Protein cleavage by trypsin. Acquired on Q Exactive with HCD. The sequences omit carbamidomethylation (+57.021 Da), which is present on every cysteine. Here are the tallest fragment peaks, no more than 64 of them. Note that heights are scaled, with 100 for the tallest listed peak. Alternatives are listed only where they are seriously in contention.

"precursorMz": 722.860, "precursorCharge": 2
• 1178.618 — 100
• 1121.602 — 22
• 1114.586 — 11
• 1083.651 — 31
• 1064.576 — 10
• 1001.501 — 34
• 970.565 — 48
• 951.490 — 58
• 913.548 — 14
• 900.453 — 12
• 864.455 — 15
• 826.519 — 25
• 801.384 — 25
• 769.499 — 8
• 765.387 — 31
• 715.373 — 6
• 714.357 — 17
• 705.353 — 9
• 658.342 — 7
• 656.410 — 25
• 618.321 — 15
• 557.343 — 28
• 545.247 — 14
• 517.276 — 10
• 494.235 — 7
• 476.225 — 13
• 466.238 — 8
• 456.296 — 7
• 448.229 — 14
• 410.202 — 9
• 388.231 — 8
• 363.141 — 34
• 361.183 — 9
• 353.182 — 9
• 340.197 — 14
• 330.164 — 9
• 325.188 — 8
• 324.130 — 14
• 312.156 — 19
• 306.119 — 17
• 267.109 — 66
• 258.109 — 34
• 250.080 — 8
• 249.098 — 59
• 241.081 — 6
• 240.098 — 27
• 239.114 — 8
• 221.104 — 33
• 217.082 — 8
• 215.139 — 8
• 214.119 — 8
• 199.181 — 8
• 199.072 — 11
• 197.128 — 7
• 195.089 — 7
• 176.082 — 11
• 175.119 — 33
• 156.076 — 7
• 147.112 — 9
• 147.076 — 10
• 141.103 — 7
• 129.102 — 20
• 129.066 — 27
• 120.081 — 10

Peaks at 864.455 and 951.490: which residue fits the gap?
A residue mass of 87.032, that of serine (S), matches the observed gap of 87.035.

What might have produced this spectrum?
EHGGLSVFTGVGER - firm

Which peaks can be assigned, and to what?
1178.618 (y12), 267.109 (b2), 249.098 (b2-H2O), 951.490 (y9), 363.141 (b4-H2O), 175.119 (y1), 765.387 (y7), 1121.602 (y11), 714.357 (prec-NH3 2+), 306.119 (b3-H2O), 618.321 (y6), 864.455 (y8), 324.130 (b3), 476.225 (b5-H2O), 120.081 (F immonium), 1064.576 (y10), 517.276 (y5), 361.183 (y3), 214.119 (int. GVG), 466.238 (a5), 239.114 (a2), 658.342 (y13 2+), 494.235 (b5), 195.089 (int. HG)